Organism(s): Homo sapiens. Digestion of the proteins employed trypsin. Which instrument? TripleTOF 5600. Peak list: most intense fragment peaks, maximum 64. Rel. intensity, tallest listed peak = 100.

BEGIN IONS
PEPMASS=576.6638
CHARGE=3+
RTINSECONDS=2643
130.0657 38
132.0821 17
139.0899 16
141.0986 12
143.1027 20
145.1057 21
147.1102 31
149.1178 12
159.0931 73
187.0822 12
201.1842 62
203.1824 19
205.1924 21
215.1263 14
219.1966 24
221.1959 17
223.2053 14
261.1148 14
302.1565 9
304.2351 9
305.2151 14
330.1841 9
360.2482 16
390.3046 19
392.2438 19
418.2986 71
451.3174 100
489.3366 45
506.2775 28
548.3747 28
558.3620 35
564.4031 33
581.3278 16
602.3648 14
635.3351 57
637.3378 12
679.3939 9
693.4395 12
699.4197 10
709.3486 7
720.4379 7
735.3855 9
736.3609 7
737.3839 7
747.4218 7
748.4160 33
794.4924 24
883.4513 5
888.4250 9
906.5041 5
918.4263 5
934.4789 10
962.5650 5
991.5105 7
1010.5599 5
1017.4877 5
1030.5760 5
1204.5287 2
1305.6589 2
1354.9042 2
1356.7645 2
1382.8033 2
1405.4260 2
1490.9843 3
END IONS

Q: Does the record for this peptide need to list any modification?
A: Modified: yes (an iTRAQ 8-plex tag on the N-terminus and an iTRAQ 8-plex tag on K9).

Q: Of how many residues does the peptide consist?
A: It has 9 residues.

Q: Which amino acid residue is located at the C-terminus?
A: Lysine, symbol K.

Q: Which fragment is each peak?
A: 451.3174 y1; 159.0931 W immonium; 635.3351 b3; 564.4031 y2; 748.4160 b4; 506.2775 b2; 794.4924 y4; 392.2438 b1; 693.4395 y3; 934.4789 b5; 962.5650 y5-H2O

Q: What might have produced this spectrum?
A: [iTRAQ8plex]-SNELWTEIK[iTRAQ8plex] - high

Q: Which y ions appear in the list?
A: y1, y2, y3 and y4.